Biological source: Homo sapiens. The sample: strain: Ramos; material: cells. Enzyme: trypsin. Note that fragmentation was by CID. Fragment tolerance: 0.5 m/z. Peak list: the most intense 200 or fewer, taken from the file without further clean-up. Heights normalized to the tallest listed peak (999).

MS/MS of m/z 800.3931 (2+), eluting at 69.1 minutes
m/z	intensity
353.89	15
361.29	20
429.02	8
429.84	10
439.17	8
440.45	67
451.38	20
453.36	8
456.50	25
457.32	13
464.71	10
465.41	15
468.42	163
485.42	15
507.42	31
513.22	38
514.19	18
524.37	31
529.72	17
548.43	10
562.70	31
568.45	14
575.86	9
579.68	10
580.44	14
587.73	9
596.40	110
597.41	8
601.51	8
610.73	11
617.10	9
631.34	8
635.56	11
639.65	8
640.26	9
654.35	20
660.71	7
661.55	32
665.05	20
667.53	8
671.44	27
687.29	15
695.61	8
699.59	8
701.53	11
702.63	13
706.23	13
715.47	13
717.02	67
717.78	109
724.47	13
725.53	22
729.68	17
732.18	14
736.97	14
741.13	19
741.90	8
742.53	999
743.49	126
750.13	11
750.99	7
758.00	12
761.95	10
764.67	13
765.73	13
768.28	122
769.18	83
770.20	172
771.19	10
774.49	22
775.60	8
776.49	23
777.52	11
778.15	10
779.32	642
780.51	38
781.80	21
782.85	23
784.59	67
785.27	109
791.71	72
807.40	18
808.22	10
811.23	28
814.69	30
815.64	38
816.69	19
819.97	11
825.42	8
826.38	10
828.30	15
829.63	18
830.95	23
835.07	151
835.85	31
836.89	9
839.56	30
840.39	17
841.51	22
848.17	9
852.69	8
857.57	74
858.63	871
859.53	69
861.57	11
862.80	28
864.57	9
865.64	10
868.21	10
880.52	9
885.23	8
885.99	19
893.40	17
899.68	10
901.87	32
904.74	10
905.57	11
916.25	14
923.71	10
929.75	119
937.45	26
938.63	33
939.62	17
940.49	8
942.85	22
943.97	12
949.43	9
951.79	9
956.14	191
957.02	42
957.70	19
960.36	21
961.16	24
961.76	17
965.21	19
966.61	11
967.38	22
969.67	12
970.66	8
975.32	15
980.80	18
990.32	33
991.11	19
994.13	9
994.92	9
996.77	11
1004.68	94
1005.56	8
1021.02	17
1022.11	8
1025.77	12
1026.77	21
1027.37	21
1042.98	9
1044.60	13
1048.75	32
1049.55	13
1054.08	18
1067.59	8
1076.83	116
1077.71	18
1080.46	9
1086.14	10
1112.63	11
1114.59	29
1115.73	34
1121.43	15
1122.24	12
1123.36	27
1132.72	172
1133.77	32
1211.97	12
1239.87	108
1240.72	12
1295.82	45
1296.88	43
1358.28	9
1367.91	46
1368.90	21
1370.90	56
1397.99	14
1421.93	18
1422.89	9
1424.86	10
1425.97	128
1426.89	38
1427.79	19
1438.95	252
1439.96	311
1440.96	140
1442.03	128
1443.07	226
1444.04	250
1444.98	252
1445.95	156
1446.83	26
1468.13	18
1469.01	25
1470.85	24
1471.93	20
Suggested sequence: (tmtpro)-YQFDAFYGER
Assignment confidence: 0.99
Modifications: a TMTpro tag on the N-terminus | Molecular formula: C69[13C]7H103N15[15N]2O21 | Theoretical neutral mass: 1598.7690 Da | Mass error: +1.7 ppm | Matched intensity: 36% | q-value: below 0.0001 | Protein: Kinesin-like protein KIF22 (KIF22, Q14807) | Location: 88-97 | Organism: Homo sapiens | Measured neutral mass: 1598.772 Da
Interpreted peaks:
524.37,y4
671.44,y5
742.53,y6
857.57,y7
1004.68,y8
1132.72,y9
468.42,b1
596.40,b2
858.63,b4
929.75,b5
1076.83,b6
1239.87,b7
1425.97,b9
507.42,y4-NH3
839.56,y7-H2O
1114.59,y9-H2O
1115.73,y9-NH3
841.51,b4-NH3
440.45,a1
1048.75,a6
597.41,b2 13C
840.39,y7-H2O 13C
859.53,b4 13C
1005.56,y8 13C
1077.71,b6 13C
1133.77,y9 13C
1240.72,b7 13C
1426.89,b9 13C